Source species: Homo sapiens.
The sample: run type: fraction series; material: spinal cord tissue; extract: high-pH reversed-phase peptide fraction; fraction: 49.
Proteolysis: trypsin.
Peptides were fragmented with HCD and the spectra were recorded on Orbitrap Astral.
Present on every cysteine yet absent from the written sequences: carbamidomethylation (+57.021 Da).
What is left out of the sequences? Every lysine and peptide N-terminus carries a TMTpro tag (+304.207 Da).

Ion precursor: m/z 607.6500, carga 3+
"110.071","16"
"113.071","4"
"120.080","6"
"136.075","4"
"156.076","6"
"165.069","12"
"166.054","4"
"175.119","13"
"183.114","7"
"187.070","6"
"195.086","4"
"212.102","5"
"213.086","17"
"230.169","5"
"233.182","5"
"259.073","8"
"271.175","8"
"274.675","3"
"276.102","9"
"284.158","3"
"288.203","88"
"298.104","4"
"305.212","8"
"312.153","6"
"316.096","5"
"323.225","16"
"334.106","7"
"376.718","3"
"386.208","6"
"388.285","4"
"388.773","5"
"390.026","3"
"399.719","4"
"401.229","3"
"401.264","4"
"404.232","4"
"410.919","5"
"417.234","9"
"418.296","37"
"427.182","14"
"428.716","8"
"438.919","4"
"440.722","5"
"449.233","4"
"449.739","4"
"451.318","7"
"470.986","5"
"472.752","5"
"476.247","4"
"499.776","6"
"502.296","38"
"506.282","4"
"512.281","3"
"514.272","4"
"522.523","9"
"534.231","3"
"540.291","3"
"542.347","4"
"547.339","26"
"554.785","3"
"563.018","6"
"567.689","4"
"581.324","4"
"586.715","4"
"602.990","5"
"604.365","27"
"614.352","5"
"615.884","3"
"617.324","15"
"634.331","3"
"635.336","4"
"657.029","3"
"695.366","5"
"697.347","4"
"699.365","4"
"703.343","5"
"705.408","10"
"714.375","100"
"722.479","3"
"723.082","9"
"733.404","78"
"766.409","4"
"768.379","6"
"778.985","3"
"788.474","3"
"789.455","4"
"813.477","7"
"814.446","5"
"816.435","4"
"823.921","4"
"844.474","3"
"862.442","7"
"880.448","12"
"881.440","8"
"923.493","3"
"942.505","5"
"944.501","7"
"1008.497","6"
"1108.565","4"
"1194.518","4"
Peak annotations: 175.119 (y1), 288.203 (y2), 502.296 (y4), 617.324 (y5), 714.375 (y6), 418.296 (b1), 547.339 (b2), 604.365 (b3), 733.404 (b4), 880.448 (b5), 1008.497 (b6), 271.175 (y2-NH3), 386.208 (y3-NH3), 697.347 (y6-NH3), 923.493 (y8-H2O), 816.435 (b5-CH4SO), 944.501 (b6-CH4SO), 705.408 (a4), 187.070 (internal EG), 213.086 (internal PD), 276.102 (internal M[Oxidation]Q), 312.153 (internal VPD), 316.096 (internal GEM[Oxidation]-H2O), 334.106 (internal GEM[Oxidation]), 427.182 (internal PDVD), 305.212 (intact tag)
Peptide candidates: {"IEGEM[Oxidation]QVPDVDIR": 0.99}
Calculated mass: 1819.9311 Da; Cleavages seen: 11 of 12; Protein: Neuroblast differentiation-associated protein AHNAK (AHNAK, Q09666); Taxon: Homo sapiens; Measured neutral mass: 1819.928 Da